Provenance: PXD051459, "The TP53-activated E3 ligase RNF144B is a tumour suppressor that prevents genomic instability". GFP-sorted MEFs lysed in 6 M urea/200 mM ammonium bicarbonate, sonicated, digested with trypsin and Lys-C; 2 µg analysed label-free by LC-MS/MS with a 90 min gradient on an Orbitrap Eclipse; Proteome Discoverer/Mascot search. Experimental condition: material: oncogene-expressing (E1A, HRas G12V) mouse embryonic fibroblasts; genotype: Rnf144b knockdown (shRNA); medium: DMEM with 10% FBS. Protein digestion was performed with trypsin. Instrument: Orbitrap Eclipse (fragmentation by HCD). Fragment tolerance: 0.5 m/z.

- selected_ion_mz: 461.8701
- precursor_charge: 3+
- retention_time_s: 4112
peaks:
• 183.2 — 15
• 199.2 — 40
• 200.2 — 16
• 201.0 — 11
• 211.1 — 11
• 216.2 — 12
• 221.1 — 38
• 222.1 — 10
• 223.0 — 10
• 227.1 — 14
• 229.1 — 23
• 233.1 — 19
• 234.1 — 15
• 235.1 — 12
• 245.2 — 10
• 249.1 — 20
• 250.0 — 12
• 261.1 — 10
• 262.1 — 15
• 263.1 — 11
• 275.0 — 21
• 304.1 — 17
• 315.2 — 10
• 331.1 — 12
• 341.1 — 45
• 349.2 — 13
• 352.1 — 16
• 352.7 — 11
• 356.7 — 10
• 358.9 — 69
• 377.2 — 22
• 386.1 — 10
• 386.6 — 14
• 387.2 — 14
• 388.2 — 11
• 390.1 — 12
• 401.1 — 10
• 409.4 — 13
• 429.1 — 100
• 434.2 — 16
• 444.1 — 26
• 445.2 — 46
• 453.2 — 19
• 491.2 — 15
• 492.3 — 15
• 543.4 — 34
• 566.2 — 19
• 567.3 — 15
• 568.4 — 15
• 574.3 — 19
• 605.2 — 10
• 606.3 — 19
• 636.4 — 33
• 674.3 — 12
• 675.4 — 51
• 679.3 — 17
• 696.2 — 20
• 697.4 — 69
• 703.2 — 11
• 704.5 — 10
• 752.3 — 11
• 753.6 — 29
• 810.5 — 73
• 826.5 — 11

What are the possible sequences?
#1 SSSSSSSSGSPSPSR: highly likely

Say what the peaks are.
543.4 = y(5), 697.4 = b(8), 262.1 = b(3) or y(2), 349.2 = b(4) or b(8)(2+), 605.2 = b(14)(2+) or y(13)(2+)

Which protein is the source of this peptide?
RNA-binding protein with serine-rich domain 1 (Rnps1, Q99M28), residues 114 to 128.

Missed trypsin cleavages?
No, none.

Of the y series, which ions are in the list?
y5.

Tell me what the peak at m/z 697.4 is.
m/z 697.4 = b(8); the first 8 residues (SSSSSSSS), charge 1+.